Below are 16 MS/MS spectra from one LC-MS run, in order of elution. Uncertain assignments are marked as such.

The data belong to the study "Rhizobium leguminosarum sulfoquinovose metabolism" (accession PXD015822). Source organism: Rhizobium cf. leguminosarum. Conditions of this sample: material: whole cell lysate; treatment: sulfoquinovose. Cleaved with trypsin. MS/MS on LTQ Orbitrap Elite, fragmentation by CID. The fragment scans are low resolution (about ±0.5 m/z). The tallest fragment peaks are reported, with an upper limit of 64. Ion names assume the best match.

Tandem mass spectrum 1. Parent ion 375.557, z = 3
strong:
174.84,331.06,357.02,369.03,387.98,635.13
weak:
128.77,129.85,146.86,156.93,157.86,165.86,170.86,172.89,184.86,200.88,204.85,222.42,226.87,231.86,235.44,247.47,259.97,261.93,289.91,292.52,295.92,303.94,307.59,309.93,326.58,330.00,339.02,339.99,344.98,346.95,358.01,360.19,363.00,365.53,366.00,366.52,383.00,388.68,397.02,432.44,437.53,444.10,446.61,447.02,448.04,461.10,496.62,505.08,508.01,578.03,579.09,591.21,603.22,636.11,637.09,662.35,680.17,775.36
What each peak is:
y1: 174.84
y2: 231.86
y3: 331.06
y4: 444.10
b2: 184.86
b7: 680.17
b9++: 446.61
y9-H2O++: 461.10
b3-H2O: 303.94
b8-H2O++: 387.98
b9-H2O++: 437.53
parent-H2O+++: 369.03
Top candidate: IAHSIGTLVGR isolated at M+1 - 95%
Chemical formula: C49H86N16O14
Matched intensity: 43%
Bonds covered: 5 of 10
Residues whose order the peaks leave open: I1-A2, H3-T7

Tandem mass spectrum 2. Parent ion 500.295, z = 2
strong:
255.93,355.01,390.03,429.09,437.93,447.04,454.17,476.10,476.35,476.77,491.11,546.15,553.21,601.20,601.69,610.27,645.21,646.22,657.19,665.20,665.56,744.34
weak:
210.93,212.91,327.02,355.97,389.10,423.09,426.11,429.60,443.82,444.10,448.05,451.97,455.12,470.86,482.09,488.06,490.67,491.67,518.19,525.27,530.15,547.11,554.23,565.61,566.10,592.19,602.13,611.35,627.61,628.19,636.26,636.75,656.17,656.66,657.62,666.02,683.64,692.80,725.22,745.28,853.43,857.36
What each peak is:
y3: 390.03
y4: 447.04
y5: 546.15
y6: 645.21
y7: 744.34
y8: 857.36
b3: 255.93
b4: 355.01
b5: 454.17
b6: 553.21
b7: 610.27
b8: 725.22
b9: 853.43
y6-NH3: 628.19
b7-H2O: 592.19
a4: 327.02
a6: 525.27
y8++ or y4-H2O: 429.09
parent-H2O++: 491.11
b4 isotope: 355.97
y4 isotope: 448.05
b5 isotope: 455.12
y5 isotope: 547.11
b6 isotope: 554.23
b7 isotope: 611.35
y6 isotope: 646.22
y7 isotope: 745.28
Top candidate: AALVVVGDQK - 99%
Chemical formula: C44H78N12O14
Matched intensity: 56%
Bonds covered: 8 of 9
Residues whose order the peaks leave open: none

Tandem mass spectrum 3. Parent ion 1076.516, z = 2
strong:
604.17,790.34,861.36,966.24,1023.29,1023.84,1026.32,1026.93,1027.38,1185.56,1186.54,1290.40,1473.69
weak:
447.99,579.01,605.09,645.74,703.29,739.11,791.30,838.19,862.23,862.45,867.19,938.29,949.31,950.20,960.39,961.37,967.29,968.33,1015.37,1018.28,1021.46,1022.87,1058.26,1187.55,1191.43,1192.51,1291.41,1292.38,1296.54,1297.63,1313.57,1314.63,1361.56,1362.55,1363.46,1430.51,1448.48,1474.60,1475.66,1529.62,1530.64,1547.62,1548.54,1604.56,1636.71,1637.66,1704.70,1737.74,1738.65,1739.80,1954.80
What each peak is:
y4: 447.99
y13: 1313.57
y14: 1473.69
y15: 1636.71
y16: 1737.74
y17++: 949.31
y18: 1954.80
y19++: 1026.93
b7: 838.19
y13-NH3: 1296.54
a9: 1021.46
y13-NH3 isotope: 1297.63
y13 isotope: 1314.63
y14 isotope: 1474.60
y15 isotope: 1637.66
y16 isotope: 1738.65
Top candidate: VPGC[Carbamidomethyl]TYC[Carbamidomethyl]NPQVASVGITEAK isolated at M+1 - 35%; else VPGC[Carbamidomethyl]TYC[Carbamidomethyl]NPQVASVGLTEAK isolated at M+1 - 35%
The sequence fits with Ile and with Leu.

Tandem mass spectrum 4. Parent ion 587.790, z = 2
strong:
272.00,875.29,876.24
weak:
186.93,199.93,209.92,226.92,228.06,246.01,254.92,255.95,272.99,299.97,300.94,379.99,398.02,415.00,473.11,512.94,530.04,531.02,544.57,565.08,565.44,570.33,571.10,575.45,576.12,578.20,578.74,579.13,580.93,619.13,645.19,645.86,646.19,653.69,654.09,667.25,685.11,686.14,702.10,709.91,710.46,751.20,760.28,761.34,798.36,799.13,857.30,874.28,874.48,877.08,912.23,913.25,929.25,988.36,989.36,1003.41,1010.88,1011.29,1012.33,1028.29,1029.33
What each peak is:
y2: 246.01
y4: 473.11
y6: 645.19
y7: 760.28
y8: 875.29
y9: 988.36
b2: 299.97
b3: 415.00
b4: 530.04
b6: 702.10
b8: 929.25
b9: 1028.29
y8-H2O: 857.30
b6-NH3: 685.11
b8-NH3: 912.23
b9-NH3: 1011.29
a2: 272.00
parent-H2O++: 578.74
y7 isotope: 761.34
y8 isotope: 876.24
b8-NH3 isotope: 913.25
y9 isotope: 989.36
b9-NH3 isotope: 1012.33
b9 isotope: 1029.33
Top candidate: WIDDGN[Deamidated]NIVK - 95%
Chemical formula: C52H79N13O18
Matched intensity: 68%
Bonds covered: 7 of 9
Residues whose order the peaks leave open: G5-N6, N7-I8

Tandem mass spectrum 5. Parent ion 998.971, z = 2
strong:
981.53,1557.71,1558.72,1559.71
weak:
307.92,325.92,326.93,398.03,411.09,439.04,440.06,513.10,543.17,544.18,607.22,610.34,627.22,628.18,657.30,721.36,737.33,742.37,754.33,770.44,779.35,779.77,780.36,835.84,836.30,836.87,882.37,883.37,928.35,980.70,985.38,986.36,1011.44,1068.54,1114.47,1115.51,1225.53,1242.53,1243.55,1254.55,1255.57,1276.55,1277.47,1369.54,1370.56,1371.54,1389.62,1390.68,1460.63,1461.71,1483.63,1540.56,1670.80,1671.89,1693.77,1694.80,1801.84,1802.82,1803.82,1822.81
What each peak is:
y6: 627.22
y7: 742.37
y9: 928.35
y10: 985.38
y11: 1114.47
y12: 1242.53
y13: 1389.62
y14: 1460.63
y15: 1557.71
y15++: 779.35
y16: 1670.80
y16++: 835.84
y17: 1801.84
b3: 325.92
b4: 439.04
b6: 607.22
b7: 754.33
b8: 882.37
b9: 1011.44
b10: 1068.54
b12: 1254.55
b13: 1369.54
b14: 1483.63
b16: 1693.77
y6-NH3: 610.34
y12-NH3: 1225.53
b7-NH3: 737.33
a4: 411.09
b4 isotope: 440.06
y6 isotope: 628.18
y10 isotope: 986.36
y11 isotope: 1115.51
y12 isotope: 1243.55
b13 isotope: 1370.56
y13 isotope: 1390.68
y14 isotope: 1461.71
y15 isotope: 1558.72
y16 isotope: 1671.89
b16 isotope: 1694.80
y17 isotope: 1802.82
Top candidate: GHMIPAFQEGGEDNPLGAR isolated at M+1 - 99%
Chemical formula: C85H130N26O28S
Matched intensity: 71%
Bonds covered: 13 of 18
Residues whose order the peaks leave open: G1-H2, G11-E12, P15-L16, G17-R19

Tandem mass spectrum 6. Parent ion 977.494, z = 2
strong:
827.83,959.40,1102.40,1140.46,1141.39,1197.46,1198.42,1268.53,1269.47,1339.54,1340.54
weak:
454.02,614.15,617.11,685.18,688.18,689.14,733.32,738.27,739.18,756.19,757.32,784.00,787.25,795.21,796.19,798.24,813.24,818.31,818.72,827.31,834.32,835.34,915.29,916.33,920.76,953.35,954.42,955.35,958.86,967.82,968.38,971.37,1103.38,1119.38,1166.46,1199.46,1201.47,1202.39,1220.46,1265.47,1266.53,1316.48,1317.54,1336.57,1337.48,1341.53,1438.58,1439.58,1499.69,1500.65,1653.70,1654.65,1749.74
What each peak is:
y4: 454.02
y5: 617.11
y6: 688.18
y7: 787.25
y9: 915.29
y11: 1140.46
y12: 1197.46
y13: 1268.53
y14: 1339.54
y15: 1438.58
y16++: 784.00
y17: 1653.70
y17++: 827.83
b5: 614.15
b6: 685.18
b7: 756.19
b8: 813.24
b12: 1166.46
b13: 1265.47
b14: 1336.57
b15: 1499.69
y17-H2O++: 818.31
b7-H2O: 738.27
b7-NH3: 739.18
b8-H2O: 795.21
b8-NH3: 796.19
parent-H2O++: 967.82
y6 isotope: 689.14
b7 isotope: 757.32
y9 isotope: 916.33
y11 isotope: 1141.39
y12 isotope: 1198.42
b13 isotope: 1266.53
y13 isotope: 1269.47
y14 isotope: 1340.54
b15 isotope: 1500.65
y17 isotope: 1654.65
Top candidate: WISQVAAGPQGAVAYSYGK isolated at M+1 - 99%
Chemical formula: C90H133N23O26
Matched intensity: 73%
Bonds covered: 12 of 18
Residues whose order the peaks leave open: W1-I2, P9-Q10, G11-A12, S16-K19

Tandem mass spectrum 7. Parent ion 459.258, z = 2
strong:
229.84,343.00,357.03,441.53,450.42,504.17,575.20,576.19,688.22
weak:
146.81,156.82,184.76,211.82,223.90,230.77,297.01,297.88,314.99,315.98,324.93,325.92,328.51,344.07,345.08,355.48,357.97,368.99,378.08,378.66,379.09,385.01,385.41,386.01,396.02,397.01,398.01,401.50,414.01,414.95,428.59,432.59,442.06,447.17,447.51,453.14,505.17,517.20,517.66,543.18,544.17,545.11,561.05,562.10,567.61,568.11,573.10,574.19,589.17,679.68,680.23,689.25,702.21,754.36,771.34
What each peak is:
y1: 146.81
y3: 357.03
y4: 504.17
y5: 575.20
y6: 688.22
b2: 229.84
b3: 343.00
b4: 414.01
b5: 561.05
b7: 771.34
b2-H2O: 211.82
b3-H2O: 324.93
b4-H2O: 396.02
a3: 314.99
a4: 386.01
y3 isotope: 357.97
b4 isotope: 414.95
y4 isotope: 505.17
b5 isotope: 562.10
y5 isotope: 576.19
y6 isotope: 689.25
Top candidate: N[Deamidated]NIAFPLK - 50%; else NN[Deamidated]IAFPLK - 45%
These differ only in where the modification sits.

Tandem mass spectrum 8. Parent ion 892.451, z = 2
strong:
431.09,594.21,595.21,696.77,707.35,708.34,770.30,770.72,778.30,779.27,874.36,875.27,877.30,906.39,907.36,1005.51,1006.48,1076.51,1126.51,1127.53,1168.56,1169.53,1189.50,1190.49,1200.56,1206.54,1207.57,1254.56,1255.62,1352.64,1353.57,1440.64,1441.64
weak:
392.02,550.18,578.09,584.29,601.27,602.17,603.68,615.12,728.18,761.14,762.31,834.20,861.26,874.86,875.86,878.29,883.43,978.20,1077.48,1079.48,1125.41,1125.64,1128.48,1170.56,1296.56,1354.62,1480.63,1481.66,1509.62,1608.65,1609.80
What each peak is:
y3: 431.09
y4: 594.21
y5: 707.35
y7: 906.39
y8: 1005.51
y9: 1168.56
y10: 1296.56
y11: 1353.57
y12: 1440.64
y13++: 770.72
b6: 615.12
b8: 877.30
b10: 1076.51
b11: 1189.50
b12: 1352.64
b13: 1480.63
b14: 1608.65
y6 or b7: 778.30
y4 isotope: 595.21
y5 isotope: 708.34
b8 isotope: 878.29
y7 isotope: 907.36
y8 isotope: 1006.48
b10 isotope: 1077.48
y9 isotope: 1169.53
b11 isotope: 1190.49
y11 isotope: 1354.62
b13 isotope: 1481.66
b14 isotope: 1609.80
Top candidate: GWVSGQYVQALYQQR isolated at M+1 - 90%; else GWVSGQ[Deamidated]YVQALYQQR - 5%
Deamidation and a 13C precursor both add about 1 Da.
Chemical formula: C81H119N23O23
Matched intensity: 56%
Bonds covered: 12 of 14
Residues whose order the peaks leave open: G1-W2, Q9-A10

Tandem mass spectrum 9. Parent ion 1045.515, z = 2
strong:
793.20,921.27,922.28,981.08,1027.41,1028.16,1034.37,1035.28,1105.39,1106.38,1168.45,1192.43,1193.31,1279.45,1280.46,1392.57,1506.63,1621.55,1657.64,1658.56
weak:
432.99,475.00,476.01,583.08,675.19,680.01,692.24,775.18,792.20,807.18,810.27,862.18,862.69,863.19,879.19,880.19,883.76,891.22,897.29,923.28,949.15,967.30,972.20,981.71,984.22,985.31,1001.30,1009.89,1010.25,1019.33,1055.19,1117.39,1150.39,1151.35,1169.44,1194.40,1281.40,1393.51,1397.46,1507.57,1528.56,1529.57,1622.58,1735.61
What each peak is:
y6: 692.24
y7: 807.18
y8: 921.27
y9: 1034.37
y10: 1105.39
y11: 1192.43
y12: 1279.45
y13: 1392.57
y14: 1506.63
y15: 1621.55
y18++: 981.08
b6: 583.08
b8: 810.27
b9: 897.29
b10: 984.22
b11: 1055.19
b12: 1168.45
b14: 1397.46
y6-NH3: 675.19
b8-H2O: 792.20
b8-NH3: 793.20
b9-H2O: 879.19
b10-NH3: 967.30
b12-H2O: 1150.39
b12-NH3: 1151.35
y8 isotope: 922.28
y9 isotope: 1035.28
y10 isotope: 1106.38
b12 isotope: 1169.44
y11 isotope: 1193.31
y12 isotope: 1280.46
y13 isotope: 1393.51
y15 isotope: 1622.58
Top candidate: AGPELDNLSSAINDQQAFAK isolated at M+1 - 99%
Chemical formula: C89H141N25O33
Matched intensity: 65%
Bonds covered: 11 of 19
Source protein: Cobaltochelatase subunit CobT (cobT, A0A4Q8Y7L1)
Residues whose order the peaks leave open: A1-G2, P3-L5, Q15-K20

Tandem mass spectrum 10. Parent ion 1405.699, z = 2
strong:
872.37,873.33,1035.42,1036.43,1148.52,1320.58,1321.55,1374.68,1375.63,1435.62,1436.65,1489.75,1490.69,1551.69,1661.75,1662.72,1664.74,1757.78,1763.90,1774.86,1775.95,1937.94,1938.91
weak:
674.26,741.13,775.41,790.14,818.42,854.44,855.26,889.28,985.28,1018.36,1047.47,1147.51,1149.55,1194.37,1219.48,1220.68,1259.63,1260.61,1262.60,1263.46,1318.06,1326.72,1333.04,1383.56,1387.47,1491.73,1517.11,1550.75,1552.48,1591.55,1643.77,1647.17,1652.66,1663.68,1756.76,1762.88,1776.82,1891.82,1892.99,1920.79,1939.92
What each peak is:
y6: 674.26
y7: 775.41
y8: 872.37
y9: 1035.42
y10: 1148.52
y11: 1219.48
y12: 1320.58
y13: 1435.62
y14: 1550.75
y16: 1762.88
y17: 1891.82
y22++: 1262.60
b9: 1047.47
b11: 1259.63
b12: 1374.68
b13: 1489.75
b15: 1661.75
b16: 1774.86
b17: 1937.94
y8-H2O: 854.44
b15-H2O: 1643.77
b16-H2O: 1756.76
b16-NH3: 1757.78
b17-NH3: 1920.79
y9-NH3 or b18++: 1018.36
y8 isotope: 873.33
y9 isotope: 1036.43
y10 isotope: 1149.55
y11 isotope: 1220.68
b11 isotope: 1260.61
y12 isotope: 1321.55
b12 isotope: 1375.63
y13 isotope: 1436.65
b13 isotope: 1490.69
b15 isotope: 1662.72
b16 isotope: 1775.95
y17 isotope: 1892.99
Top candidate: ASQQFLDKEVLDDTAIYPTPEVMAK isolated at M+1 - 98%
Chemical formula: C125H197N29O42S
Matched intensity: 71%
Bonds covered: 12 of 24
Residues whose order the peaks leave open: A1-Q3, Q4-K8, V10-L11, P20-K25

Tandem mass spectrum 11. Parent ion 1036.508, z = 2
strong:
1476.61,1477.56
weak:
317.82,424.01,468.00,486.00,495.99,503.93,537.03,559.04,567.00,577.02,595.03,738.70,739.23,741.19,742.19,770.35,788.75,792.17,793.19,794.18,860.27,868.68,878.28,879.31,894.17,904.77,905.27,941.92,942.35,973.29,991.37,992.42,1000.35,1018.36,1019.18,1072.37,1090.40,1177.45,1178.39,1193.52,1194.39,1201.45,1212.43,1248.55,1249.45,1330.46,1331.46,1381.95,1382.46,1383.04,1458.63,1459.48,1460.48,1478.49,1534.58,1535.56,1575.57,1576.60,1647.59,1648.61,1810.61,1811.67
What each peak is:
y3: 424.01
y4: 537.03
y6: 741.19
y7: 878.28
y8: 991.37
y9: 1090.40
y10: 1177.45
y11: 1248.55
y13: 1476.61
y13++: 738.70
y16++: 941.92
y17++: 992.42
b4: 495.99
b5: 595.03
b8: 894.17
b11: 1193.52
b12: 1330.46
b14: 1534.58
b15: 1647.59
b16: 1810.61
y7-H2O: 860.27
y8-H2O: 973.29
y13-H2O: 1458.63
b5-H2O: 577.02
a4: 468.00
y6 isotope: 742.19
y7 isotope: 879.31
y10 isotope: 1178.39
y11 isotope: 1249.45
b12 isotope: 1331.46
y13 isotope: 1477.56
b14 isotope: 1535.56
b15 isotope: 1648.61
b16 isotope: 1811.67
Top candidate: STFC[Carbamidomethyl]VPMASVIHGFIYNK isolated at M+1 - 99%
Chemical formula: C95H143N23O25S2
Matched intensity: 74%
Bonds covered: 13 of 17
Residues whose order the peaks leave open: F3-C4, P6-M7, G13-F14, N17-K18

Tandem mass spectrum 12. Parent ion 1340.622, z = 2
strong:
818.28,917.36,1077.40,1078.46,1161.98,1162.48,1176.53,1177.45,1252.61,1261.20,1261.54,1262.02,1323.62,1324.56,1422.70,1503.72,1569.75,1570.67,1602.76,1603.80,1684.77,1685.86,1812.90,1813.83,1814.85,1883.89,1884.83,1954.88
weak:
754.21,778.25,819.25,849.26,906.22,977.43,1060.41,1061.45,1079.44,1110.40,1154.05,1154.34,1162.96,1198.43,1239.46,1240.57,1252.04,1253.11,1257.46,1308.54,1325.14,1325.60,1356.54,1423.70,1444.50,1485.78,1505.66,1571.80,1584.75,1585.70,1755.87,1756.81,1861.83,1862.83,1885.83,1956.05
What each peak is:
y7: 818.28
y8: 917.36
y9: 1077.40
y10: 1176.53
y11: 1323.62
y12: 1422.70
y13: 1569.75
y14: 1684.77
y15: 1755.87
y16: 1812.90
y17: 1883.89
y18: 1954.88
y22++: 1162.48
y24++: 1261.54
b13: 1110.40
b14: 1257.46
b15: 1356.54
b16: 1503.72
b17: 1602.76
b19: 1861.83
y9-NH3: 1060.41
y24-H2O++: 1252.04
b12-H2O: 977.43
b14-H2O: 1239.46
b16-H2O: 1485.78
b17-H2O: 1584.75
y7 isotope: 819.25
y9-NH3 isotope: 1061.45
y9 isotope: 1078.46
y10 isotope: 1177.45
y11 isotope: 1324.56
y12 isotope: 1423.70
y13 isotope: 1570.67
b17 isotope: 1603.80
y14 isotope: 1685.86
y15 isotope: 1756.81
y16 isotope: 1813.83
b19 isotope: 1862.83
y17 isotope: 1884.83
y18 isotope: 1956.05
Top candidate: SAPTPAEAAAGADFVFVC[Carbamidomethyl]VGNDEDLR isolated at M+1 - 99%
Chemical formula: C115H175N31O41S
Matched intensity: 75%
Bonds covered: 14 of 25
Residues whose order the peaks leave open: S1-A2, P3-T4, P5-A8, G20-R26

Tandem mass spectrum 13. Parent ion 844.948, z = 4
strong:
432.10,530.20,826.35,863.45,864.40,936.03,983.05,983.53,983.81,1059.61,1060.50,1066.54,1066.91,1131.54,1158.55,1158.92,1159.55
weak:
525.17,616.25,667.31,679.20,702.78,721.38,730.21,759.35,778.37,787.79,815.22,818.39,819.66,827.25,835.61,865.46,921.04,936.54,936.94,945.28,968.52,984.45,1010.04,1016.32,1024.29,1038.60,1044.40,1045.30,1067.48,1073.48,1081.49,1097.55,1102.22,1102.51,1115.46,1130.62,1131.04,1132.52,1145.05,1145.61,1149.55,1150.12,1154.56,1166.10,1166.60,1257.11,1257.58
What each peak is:
y5: 667.31
y7: 863.45
y7++: 432.10
y9: 1059.61
y16++: 936.03
y19++: 1066.91
y20++: 1130.62
y21++: 1166.10
b6: 730.21
b8: 945.28
b9: 1044.40
b10: 1115.46
b20++: 1102.22
b21++: 1158.55
b10-H2O: 1097.55
y7 isotope: 864.40
b9 isotope: 1045.30
y9 isotope: 1060.50
Top candidate: TPMVWDSQVAQGGFSTVKPWLPVPVEHILR isolated at M+2 - 98%
Chemical formula: C157H240N40O41S
Matched intensity: 39%
Bonds covered: 10 of 29
Residues whose order the peaks leave open: T1-D6, S7-Q8, G12-F14, S15-W20, P22-V23, P24-V25, E26-R30

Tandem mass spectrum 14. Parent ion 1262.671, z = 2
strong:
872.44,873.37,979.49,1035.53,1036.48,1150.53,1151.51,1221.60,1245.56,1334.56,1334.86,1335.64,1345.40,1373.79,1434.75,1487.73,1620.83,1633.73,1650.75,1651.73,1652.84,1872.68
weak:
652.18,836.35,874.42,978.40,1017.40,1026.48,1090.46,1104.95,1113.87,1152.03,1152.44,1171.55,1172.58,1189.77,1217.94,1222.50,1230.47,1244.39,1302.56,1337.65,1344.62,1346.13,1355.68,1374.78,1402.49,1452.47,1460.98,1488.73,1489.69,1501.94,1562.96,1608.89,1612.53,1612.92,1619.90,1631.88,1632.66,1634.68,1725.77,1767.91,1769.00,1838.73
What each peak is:
y8: 872.44
y9: 1035.53
y10: 1150.53
y12: 1334.56
y15: 1619.90
b11: 1090.46
b14: 1373.79
b16: 1651.73
b12-H2O: 1171.55
b14-H2O: 1355.68
b16-H2O: 1633.73
y8 isotope: 873.37
y9 isotope: 1036.48
b12-H2O isotope: 1172.58
b14 isotope: 1374.78
b16-H2O isotope: 1634.68
b16 isotope: 1652.84
Top candidate: LVN[Deamidated]SSLAAFGEVALDYPPTGFILK isolated at M+1 - 80%

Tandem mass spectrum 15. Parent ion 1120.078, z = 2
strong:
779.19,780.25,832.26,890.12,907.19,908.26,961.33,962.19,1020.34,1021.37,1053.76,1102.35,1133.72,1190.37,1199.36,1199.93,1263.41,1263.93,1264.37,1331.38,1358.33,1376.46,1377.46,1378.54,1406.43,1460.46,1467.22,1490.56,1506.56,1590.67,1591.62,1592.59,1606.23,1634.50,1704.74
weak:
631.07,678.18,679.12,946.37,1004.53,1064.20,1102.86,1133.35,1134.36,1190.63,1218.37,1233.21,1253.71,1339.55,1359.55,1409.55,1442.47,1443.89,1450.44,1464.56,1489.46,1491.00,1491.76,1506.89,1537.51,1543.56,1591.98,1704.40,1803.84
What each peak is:
y6: 678.18
y7: 779.19
y8: 908.26
y9: 1021.37
y11: 1263.41
y12: 1377.46
y13: 1490.56
y14: 1591.62
y15: 1704.74
b11: 1218.37
b12: 1331.38
b13: 1460.46
b16: 1803.84
b6-NH3: 631.07
b13-H2O: 1442.47
b14-H2O: 1543.56
a11: 1190.37
y12 isotope: 1378.54
Top candidate: SEGNFITINELLQ[Deamidated]TEIFGGR - 55%; else SEGNFITINELLQTEIFGGR isolated at M+1 - 15%
Deamidation and a 13C precursor both add about 1 Da.

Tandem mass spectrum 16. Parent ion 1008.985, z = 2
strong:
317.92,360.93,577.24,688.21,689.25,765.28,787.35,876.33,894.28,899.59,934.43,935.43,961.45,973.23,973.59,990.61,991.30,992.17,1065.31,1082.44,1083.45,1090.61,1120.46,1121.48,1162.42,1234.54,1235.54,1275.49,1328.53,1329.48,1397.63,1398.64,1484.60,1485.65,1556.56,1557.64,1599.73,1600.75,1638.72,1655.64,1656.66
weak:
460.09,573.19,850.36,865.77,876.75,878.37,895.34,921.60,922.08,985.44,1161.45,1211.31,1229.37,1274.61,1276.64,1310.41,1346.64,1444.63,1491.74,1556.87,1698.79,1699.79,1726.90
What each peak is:
y3: 360.93
y4: 460.09
y5: 573.19
y6: 688.21
y7: 787.35
y8: 934.43
y9: 1120.46
y10: 1234.54
y11: 1397.63
y12: 1484.60
y13: 1599.73
y14: 1698.79
y14++: 850.36
y15++: 899.59
b9: 1082.44
b10: 1229.37
b11: 1328.53
b13: 1556.56
b14: 1655.64
b8-H2O: 878.37
b9-NH3: 1065.31
b11-H2O: 1310.41
b14-NH3: 1638.72
y6 isotope: 689.25
y8 isotope: 935.43
y9 isotope: 1121.48
y10 isotope: 1235.54
b11 isotope: 1329.48
y11 isotope: 1398.64
y12 isotope: 1485.65
y13 isotope: 1600.75
b14 isotope: 1656.66
y14 isotope: 1699.79
Top candidate: SMVVDSYNWFVDLVADR isolated at M+1 - 99%
Chemical formula: C91H134N22O28S
Matched intensity: 62%
Bonds covered: 13 of 16
Residues whose order the peaks leave open: S1-M2, A15-R17